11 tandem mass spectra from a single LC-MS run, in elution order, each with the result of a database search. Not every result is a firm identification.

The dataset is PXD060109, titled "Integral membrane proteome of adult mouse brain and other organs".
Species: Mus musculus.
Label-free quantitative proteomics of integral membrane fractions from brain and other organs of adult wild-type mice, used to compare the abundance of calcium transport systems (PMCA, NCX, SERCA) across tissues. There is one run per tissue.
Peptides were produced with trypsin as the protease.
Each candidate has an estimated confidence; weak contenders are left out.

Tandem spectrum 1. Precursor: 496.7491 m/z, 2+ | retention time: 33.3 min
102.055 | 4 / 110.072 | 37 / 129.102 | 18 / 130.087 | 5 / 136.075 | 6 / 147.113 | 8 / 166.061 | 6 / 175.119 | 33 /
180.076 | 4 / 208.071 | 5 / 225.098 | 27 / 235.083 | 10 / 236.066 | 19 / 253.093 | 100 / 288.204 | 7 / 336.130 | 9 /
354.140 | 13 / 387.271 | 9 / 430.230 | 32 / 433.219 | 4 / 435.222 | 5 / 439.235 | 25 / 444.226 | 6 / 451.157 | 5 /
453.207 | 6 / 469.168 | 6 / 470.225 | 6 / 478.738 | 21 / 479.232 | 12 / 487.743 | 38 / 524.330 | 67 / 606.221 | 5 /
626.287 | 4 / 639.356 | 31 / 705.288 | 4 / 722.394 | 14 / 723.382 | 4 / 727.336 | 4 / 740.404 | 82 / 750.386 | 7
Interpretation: DHTDHVIR
Posterior probability: 99%
Mass error: +0.1 ppm
Protein: Cytochrome P450 4B1 (Cyp4b1, Q64462)
Location: 255-262
Peak identities: y1 175.119; y2 288.204; y3 387.271; y4 524.330; y5 639.356; y6 740.404; y7²⁺ 439.235; b2 253.093; b3 354.140; b4 469.168; b5 606.221; b6 705.288; y6-H2O 722.394; y6-NH3 723.382; y7-H2O²⁺ 430.230; b2-H2O 235.083; b3-H2O 336.130; b4-H2O 451.157; a2 225.098; precursor-H2O²⁺ 487.743; int(TDHV) 453.207; imm H 110.072

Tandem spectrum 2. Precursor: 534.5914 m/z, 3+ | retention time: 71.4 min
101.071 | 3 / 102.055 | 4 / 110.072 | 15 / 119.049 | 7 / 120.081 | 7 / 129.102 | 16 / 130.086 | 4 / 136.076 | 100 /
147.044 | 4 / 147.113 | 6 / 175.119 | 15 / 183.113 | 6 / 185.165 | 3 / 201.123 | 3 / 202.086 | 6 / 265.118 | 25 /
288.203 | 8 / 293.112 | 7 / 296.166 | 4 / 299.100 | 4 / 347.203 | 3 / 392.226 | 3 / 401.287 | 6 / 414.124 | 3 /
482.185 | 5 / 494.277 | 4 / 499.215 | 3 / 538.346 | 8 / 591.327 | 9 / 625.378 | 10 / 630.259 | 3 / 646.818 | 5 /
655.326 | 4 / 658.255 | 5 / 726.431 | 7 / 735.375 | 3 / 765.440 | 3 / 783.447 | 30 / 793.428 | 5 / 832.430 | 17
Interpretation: YEDSN(-nh3)NLGTSHLLR
Posterior probability: 35%
Could also be: YEDSNN(-nh3)LGTSHLLR (prob. 35%)
The fragments leave the site open.
Peak identities for the first candidate: y1 175.119; y2 288.203; y3 401.287; y4 538.346; y5 625.378; y6 726.431; y7 783.447; y7²⁺ 392.226; y12²⁺ 655.326; b2 293.112; y7-H2O 765.440; y12-NH3²⁺ 646.818; a2 265.118; int(SN(-nh3)N) 299.100; int(DSN(-nh3)N) 414.124; imm E 102.055; imm H 110.072; imm Y 136.076

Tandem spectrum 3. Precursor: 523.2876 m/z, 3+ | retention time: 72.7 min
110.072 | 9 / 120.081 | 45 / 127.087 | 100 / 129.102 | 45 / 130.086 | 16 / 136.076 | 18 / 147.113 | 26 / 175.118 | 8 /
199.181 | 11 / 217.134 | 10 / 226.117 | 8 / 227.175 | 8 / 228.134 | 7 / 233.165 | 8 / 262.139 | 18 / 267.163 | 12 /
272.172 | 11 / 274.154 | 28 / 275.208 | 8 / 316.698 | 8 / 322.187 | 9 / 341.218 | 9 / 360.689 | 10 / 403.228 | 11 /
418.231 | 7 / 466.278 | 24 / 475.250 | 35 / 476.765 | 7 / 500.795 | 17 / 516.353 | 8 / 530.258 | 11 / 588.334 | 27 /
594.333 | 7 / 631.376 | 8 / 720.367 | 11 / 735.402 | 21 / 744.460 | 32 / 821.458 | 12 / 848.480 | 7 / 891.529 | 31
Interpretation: DKYK(cam)QIFLGGVDK
Posterior probability: 35%
Could also be: DK(cam)YKQIFLGGVDK (prob. 20%); (cam)-DKYKQIFLGGVDK (prob. 15%); D(cam)KYKQIFLGGVDK (prob. 5%)
The fragments leave the site open.
Peak identities for the first candidate: y1 147.113; y2 262.139; y4 418.231; y5 475.250; y6 588.334; y7 735.402; y8 848.480; b5 720.367; b5²⁺ 360.689; y1-H2O 129.102; y1-NH3 130.086; b2-H2O 226.117; int(LGG) 228.134; imm F 120.081; imm Y 136.076

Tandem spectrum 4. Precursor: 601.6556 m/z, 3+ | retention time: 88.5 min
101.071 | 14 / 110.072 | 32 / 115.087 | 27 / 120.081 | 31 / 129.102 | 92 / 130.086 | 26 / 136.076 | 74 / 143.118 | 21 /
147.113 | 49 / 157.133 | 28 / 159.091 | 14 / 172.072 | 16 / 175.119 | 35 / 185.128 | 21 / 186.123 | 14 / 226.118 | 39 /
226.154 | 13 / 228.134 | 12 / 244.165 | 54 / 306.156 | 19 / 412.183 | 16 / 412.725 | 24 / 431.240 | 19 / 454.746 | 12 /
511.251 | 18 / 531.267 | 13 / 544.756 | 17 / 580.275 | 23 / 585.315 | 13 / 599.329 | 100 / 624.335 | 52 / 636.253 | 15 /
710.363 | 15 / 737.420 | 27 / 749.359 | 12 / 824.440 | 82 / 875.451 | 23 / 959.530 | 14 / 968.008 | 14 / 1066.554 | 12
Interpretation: GLSGD(-h2o)VLINGAPQPAHFK
Posterior probability: 25%
Could also be: GLS(-h2o)GDVLINGAPQPAHFK (prob. 10%)
The fragments leave the site open.
Peak identities for the first candidate: y1 147.113; y3 431.240; y5 599.329; y7 824.440; y7²⁺ 412.725; b5 412.183; b6 511.251; b7 624.335; b8 737.420; y1-H2O 129.102; y1-NH3 130.086; y6-NH3 710.363; a2 143.118; int(NG) 172.072; int(PQ) 226.118; int(IN) 228.134; int(PAH) 306.156; int(PQPAH) 531.267; imm Q 101.071; imm H 110.072; imm F 120.081

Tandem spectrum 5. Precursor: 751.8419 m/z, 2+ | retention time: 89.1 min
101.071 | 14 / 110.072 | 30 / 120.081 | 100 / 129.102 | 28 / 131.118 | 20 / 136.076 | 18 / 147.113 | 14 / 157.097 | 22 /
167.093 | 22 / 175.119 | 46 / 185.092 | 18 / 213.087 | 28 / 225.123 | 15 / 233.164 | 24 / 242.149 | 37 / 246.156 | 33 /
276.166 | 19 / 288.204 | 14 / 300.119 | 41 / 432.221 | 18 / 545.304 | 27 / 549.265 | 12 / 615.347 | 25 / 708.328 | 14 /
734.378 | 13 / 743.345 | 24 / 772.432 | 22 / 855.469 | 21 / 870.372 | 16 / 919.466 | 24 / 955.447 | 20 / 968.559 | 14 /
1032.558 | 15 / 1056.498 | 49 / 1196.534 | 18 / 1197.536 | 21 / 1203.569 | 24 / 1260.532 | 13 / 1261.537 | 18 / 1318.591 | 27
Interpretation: SPDFTN(-nh3)ENPLETR
Posterior probability: 35%
Could also be: SPDFTNEN(-nh3)PLETR (prob. 35%)
The fragments leave the site open.
Peak identities for the first candidate: y1 175.119; y2 276.166; y5 615.347; y8 955.447; y9 1056.498; y10 1203.569; y11 1318.591; y12²⁺ 708.328; b2 185.092; b3 300.119; a2 157.097; int(PD) 213.087; imm F 120.081

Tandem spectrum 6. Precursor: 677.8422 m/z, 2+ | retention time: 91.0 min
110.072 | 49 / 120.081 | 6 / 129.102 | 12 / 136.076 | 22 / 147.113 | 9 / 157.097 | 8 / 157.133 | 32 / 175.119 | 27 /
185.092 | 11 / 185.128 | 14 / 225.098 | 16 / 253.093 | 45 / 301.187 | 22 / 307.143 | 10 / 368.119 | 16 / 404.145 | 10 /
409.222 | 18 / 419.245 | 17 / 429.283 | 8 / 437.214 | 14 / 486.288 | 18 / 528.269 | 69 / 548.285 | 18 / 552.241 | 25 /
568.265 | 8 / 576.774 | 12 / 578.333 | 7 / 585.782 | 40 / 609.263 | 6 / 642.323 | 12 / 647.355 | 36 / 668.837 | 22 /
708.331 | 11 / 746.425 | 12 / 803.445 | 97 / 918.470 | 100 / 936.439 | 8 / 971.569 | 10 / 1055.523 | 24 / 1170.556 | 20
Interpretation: ALDHDGVVEMIR
Posterior probability: 99%
Mass error: -0.9 ppm
Protein: Na(+)/H(+) exchange regulatory cofactor NHE-RF3 (Pdzk1, Q9JIL4)
Location: 298-309
Peak identities: y1 175.119; y3 419.245; y4 548.285; y5 647.355; y6 746.425; y7 803.445; y8 918.470; y9 1055.523; y9²⁺ 528.269; y10 1170.556; y10²⁺ 585.782; y11²⁺ 642.323; b2 185.128; b4 437.214; b5 552.241; b6 609.263; b7 708.331; b9 936.439; y10-H2O²⁺ 576.774; a2 157.133; a4 409.222; precursor-H2O²⁺ 668.837; int(GV-CO) 129.102; int(GV) 157.097; int(DH-CO) 225.098; int(DH) 253.093; int(DHD) 368.119; imm H 110.072

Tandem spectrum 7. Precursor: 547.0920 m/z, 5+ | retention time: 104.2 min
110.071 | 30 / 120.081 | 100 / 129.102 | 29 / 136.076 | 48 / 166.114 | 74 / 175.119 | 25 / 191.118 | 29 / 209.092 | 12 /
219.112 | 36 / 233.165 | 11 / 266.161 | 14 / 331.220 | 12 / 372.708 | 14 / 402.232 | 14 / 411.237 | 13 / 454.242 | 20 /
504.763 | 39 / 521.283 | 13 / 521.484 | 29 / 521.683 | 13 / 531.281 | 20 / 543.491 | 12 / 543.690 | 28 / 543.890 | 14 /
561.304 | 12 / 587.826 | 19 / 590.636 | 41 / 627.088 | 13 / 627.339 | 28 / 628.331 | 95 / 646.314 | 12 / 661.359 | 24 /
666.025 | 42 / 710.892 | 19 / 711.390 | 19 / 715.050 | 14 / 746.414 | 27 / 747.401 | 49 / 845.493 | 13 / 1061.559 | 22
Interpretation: (fo)-TPHKPFLLFRDETLTYAQVDRR
Posterior probability: 85%
Mass error: -0.2 ppm
Protein: Long-chain fatty acid transport protein 2 (Slc27a2, O35488)
Location: 66-87
Peak identities: y1 175.119; y2 331.220; y2²⁺ 166.114; y6²⁺ 372.708; y7²⁺ 454.242; y8²⁺ 504.763; y9²⁺ 561.304; y14³⁺ 590.636; y15³⁺ 628.331; y16³⁺ 666.025; y17³⁺ 715.050; y18³⁺ 747.401; y21⁵⁺ 521.283; b2-H2O 209.092; precursor-H2O⁵⁺ 543.491; precursor-NH3⁵⁺ 543.690; int(HK) 266.161; imm H 110.071; imm F 120.081; imm Y 136.076; y21⁵⁺ M+1 521.484; y21⁵⁺ M+2 521.683; precursor-NH3⁵⁺ M+1 543.890

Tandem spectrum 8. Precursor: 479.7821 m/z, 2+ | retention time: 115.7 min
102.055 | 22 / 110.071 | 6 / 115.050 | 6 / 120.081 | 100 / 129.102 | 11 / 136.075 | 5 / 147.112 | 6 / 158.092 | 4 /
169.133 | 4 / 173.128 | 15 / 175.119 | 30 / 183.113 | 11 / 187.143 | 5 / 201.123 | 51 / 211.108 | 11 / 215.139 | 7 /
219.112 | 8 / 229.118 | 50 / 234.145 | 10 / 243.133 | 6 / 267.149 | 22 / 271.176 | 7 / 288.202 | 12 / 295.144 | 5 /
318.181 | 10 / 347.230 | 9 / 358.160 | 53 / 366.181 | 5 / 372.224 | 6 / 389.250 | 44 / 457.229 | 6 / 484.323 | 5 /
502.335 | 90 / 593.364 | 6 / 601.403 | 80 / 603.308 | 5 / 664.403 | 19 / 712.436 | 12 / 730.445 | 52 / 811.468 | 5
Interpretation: (fo)-SIEVLTLR
Posterior probability: 90%
Mass error: +0.2 ppm
Protein: Low-density lipoprotein receptor-related protein 2 (Lrp2, A2ARV4)
Location: 1845-1852
Peak identities: y1 175.119; y2 288.202; y3 389.250; y4 502.335; y5 601.403; y6 730.445; b2 229.118; b3 358.160; b4 457.229; y1-NH3 158.092; y2-NH3 271.176; y3-NH3 372.224; y4-H2O 484.323; y6-H2O 712.436; b2-H2O 211.108; a2 201.123; int(LT-CO) 187.143; int(LT) 215.139; int(IE) 243.133; imm E 102.055

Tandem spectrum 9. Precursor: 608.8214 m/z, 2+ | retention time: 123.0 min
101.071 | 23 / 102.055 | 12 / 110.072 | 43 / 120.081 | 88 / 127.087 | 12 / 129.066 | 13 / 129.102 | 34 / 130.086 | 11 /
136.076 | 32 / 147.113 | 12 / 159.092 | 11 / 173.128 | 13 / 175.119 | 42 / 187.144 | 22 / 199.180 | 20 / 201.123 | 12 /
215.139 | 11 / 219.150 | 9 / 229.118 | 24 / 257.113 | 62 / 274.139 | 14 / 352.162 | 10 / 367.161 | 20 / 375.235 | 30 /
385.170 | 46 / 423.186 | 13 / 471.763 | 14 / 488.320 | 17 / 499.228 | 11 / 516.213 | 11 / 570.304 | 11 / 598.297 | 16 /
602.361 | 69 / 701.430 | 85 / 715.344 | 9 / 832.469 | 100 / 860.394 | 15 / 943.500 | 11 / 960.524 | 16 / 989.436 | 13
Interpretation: (fo)-DLQMVNISLR
Posterior probability: 80%
Peak identities: y1 175.119; y3 375.235; y4 488.320; y5 602.361; y6 701.430; y7 832.469; y8 960.524; b2 257.113; b3 385.170; b4 516.213; y8-NH3 943.500; y8-H2O²⁺ 471.763; b3-H2O 367.161; a2 229.118; int(IS-CO) 173.128; int(IS) 201.123; imm Q 101.071

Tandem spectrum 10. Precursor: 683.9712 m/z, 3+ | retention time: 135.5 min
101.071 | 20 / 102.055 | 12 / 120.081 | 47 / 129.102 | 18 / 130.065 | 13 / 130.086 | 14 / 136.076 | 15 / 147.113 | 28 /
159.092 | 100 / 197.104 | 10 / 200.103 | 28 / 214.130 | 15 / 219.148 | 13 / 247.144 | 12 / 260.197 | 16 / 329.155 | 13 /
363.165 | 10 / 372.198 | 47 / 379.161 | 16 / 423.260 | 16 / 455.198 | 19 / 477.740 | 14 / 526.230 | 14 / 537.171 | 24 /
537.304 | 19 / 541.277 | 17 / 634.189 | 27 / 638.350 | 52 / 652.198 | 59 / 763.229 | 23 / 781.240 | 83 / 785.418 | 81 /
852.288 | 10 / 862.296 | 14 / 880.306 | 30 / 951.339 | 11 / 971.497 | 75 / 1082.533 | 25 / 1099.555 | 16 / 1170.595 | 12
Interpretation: GRDC(triox)GDEVAQWFTNYLK
Posterior probability: 85%
Mass error: +1.0 ppm
Protein: Mitochondrial amidoxime reducing component 2 (Mtarc2, Q922Q1)
Location: 157-173
Peak identities: y1 147.113; y2 260.197; y3 423.260; y4 537.304; y5 638.350; y6 785.418; y7 971.497; y8 1099.555; y9 1170.595; b2 214.130; b3 329.155; b5 537.171; b6 652.198; b7 781.240; b8 880.306; b9 951.339; y1-H2O 129.102; y1-NH3 130.086; y7-NH3²⁺ 477.740; y8-NH3 1082.533; y8-H2O²⁺ 541.277; b2-NH3 197.104; b6-H2O 634.189; b7-H2O 763.229; b8-H2O 862.296; int(AQ) 200.103; int(FTN) 363.165; int(TNY) 379.161; int(FTNY) 526.230; imm Q 101.071; imm E 102.055; imm F 120.081; imm Y 136.076; imm W 159.092

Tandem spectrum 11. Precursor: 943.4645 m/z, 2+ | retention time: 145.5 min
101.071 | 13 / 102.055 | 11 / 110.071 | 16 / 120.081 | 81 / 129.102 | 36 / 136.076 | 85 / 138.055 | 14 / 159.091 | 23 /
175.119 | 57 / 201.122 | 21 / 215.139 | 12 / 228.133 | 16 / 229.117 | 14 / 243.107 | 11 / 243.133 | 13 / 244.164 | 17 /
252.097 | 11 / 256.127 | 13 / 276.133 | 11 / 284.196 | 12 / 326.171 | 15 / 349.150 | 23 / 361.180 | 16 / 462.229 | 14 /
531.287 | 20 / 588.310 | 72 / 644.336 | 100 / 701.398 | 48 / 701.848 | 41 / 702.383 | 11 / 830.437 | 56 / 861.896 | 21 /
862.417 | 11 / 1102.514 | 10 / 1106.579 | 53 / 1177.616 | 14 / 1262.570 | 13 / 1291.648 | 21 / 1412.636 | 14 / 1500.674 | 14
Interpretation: unidentified